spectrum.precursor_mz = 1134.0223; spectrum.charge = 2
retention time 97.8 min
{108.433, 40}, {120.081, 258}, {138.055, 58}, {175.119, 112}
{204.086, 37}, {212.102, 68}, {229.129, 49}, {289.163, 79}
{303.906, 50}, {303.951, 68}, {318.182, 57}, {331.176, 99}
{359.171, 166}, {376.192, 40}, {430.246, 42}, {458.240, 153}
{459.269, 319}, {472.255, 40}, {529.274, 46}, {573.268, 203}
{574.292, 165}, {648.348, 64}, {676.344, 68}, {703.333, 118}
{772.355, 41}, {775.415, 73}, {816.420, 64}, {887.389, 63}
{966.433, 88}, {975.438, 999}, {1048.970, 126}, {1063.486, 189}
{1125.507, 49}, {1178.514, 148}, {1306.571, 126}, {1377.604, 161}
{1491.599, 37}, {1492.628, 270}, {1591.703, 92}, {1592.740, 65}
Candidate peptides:
  LGFPGGFVDAQDSC(+57.02)LEDGLNR	99%
Elemental formula: C97H147N27O34S
Bond coverage: 16 of 20
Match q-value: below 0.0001
Protein match: U8 snoRNA-decapping enzyme (Nudt16, Q6P3D0)
Position in protein: 55-75
Measured neutral mass: 2266.030 Da
Peak assignments:
- 175.119: y(1)
- 289.163: y(2)
- 459.269: y(4)
- 574.292: y(5)
- 703.333: y(6)
- 816.420: y(7)
- 1063.486: y(9)
- 1178.514: y(10)
- 1306.571: y(11)
- 1377.604: y(12)
- 1492.628: y(13)
- 1591.703: y(14)
- 975.438: y(18)++
- 1048.970: y(19)++
- 318.182: b(3)
- 472.255: b(5)
- 529.274: b(6)
- 676.344: b(7)
- 775.415: b(8)
- 966.433: y(18)-H2O++
- 648.348: a(7)
- 1125.507: precursor-NH3++
- 212.102: internal-PGG
- 359.171: internal-GFPG
- 458.240: internal-PGGFV
- 573.268: internal-PGGFVD
- 120.081: imm(F)

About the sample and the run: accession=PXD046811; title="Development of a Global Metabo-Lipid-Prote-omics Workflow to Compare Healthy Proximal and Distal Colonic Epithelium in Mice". The analysed material came from Mus musculus. The sample: genotype: wild type; health: healthy. Protein digestion was performed with trypsin. Instrument: Q Exactive HF-X; fragmentation: HCD.